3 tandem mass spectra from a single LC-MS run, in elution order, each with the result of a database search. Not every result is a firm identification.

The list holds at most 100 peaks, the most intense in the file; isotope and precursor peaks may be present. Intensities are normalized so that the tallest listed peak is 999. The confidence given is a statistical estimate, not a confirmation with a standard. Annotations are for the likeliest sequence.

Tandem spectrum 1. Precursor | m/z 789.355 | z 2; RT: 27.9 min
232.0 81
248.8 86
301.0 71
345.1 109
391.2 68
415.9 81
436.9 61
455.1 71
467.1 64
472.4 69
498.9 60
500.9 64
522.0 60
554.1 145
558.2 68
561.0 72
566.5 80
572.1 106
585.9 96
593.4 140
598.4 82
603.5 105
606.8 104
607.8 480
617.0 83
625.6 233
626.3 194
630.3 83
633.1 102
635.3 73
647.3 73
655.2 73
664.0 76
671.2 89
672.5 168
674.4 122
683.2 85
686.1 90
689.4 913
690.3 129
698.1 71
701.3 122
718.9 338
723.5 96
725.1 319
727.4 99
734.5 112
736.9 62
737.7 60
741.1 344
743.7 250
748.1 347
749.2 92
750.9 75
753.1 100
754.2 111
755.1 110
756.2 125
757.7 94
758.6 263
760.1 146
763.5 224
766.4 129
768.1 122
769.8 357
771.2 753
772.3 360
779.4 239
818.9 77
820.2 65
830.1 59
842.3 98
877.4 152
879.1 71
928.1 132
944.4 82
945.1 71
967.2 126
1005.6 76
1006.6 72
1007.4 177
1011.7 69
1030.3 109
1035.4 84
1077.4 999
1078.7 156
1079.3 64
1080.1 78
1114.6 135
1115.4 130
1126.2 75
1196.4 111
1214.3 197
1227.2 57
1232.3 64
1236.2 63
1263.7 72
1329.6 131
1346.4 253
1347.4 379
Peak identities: y2 at 232.0, y5 at 635.3, y6 at 748.1, y7 at 877.4, y9 at 1077.4, y10 at 1214.3, y10²⁺ at 607.8, y11²⁺ at 689.4, b4 at 500.9, b5 at 572.1, b6 at 701.3, b7 at 830.1, b11 at 1346.4, y10-H2O at 1196.4, b5-H2O at 554.1, b6-H2O at 683.2, y6 13C at 749.2
First choice: TVYHAEEIQC[+57.0215]N[+0.9840]GR
Confidence: 0.95
Other contenders: none close
Calculated monoisotopic mass: 1576.6940 Da
Residues whose order the peaks leave open: T1-V2, Q9-N11, G12-R13

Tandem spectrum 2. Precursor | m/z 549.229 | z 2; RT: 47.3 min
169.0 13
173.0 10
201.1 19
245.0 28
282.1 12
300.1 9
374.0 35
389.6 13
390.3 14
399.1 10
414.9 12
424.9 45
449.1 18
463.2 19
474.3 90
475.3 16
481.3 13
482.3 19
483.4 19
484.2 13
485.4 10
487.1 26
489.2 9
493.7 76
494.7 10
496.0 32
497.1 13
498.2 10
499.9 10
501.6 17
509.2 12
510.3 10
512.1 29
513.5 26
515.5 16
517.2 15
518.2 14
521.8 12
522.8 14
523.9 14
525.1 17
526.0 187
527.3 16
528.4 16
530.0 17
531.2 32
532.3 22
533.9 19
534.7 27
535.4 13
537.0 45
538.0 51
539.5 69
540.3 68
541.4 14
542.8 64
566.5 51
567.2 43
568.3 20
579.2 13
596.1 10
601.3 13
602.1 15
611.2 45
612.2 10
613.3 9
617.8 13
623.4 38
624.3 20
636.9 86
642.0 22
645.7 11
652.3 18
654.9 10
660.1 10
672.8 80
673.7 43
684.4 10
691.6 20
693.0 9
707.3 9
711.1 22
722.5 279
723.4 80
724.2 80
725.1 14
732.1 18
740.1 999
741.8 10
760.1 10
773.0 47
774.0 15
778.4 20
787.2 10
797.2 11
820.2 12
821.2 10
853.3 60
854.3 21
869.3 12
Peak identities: y3 at 424.9, y4 at 496.0, y5 at 611.2, y6 at 724.2, y7 at 853.3, b2 at 245.0, b3 at 374.0, b4 at 487.1, y4 13C at 497.1, y5 13C at 612.2, y6 13C at 725.1, y7 13C at 854.3
First choice: N[+0.9840]EELDAM[+15.9949]MK
Confidence: 0.45
Other contenders: N[+0.9840]EELDAMM[+15.9949]K 0.10
Localization is not certain.

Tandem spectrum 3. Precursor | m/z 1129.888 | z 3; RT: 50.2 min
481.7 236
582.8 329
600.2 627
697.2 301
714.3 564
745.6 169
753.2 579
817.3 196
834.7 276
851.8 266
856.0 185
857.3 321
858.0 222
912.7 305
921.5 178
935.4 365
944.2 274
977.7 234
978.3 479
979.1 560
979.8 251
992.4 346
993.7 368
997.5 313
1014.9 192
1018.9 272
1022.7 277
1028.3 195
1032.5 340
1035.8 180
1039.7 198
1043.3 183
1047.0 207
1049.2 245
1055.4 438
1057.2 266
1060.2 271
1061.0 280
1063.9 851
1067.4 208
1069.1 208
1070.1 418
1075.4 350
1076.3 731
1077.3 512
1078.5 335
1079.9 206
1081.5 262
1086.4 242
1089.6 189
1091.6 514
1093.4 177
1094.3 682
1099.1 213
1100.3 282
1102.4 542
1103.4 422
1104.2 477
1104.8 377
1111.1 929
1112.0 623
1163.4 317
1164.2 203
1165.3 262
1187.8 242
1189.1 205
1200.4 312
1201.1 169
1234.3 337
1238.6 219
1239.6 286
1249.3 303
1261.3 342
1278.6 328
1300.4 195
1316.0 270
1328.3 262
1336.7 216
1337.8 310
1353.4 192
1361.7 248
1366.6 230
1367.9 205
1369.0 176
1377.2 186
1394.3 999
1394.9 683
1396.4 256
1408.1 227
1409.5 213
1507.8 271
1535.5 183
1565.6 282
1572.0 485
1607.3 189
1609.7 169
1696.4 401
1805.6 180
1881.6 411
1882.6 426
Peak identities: y5 at 600.2, y6 at 714.3, y9 at 1076.3, y10 at 1163.4, y11 at 1278.6, y13²⁺ at 753.2, y19²⁺ at 1075.4, y22²⁺ at 1234.3, b9 at 921.5, b10 at 992.4, b11 at 1091.6, b12 at 1238.6, b13 at 1366.6, b15 at 1565.6, b20²⁺ at 1055.4, b25²⁺ at 1337.8, b26²⁺ at 1394.9, b28²⁺ at 1507.8, b29²⁺ at 1572.0, b30²⁺ or y30-H2O²⁺ at 1607.3, y9 13C at 1077.3
First choice: RLLGPQNAAAVFQAQN[+0.9840]SDVQDSPQHNPEQAR
Confidence: 0.40
Other contenders: RLLGPQNAAAVFQ[+0.9840]AQNSDVQDSPQHNPEQAR 0.25; RLLGPQNAAAVFQAQ[+0.9840]NSDVQDSPQHNPEQAR 0.20; RLLGPQNAAAVFQAQNSDVQ[+0.9840]DSPQHNPEQAR 0.05
Localization is not certain.

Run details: Cleaved with trypsin. Fragmentation mode: CID. Fragment masses are of low resolution, good to about 0.5 m/z.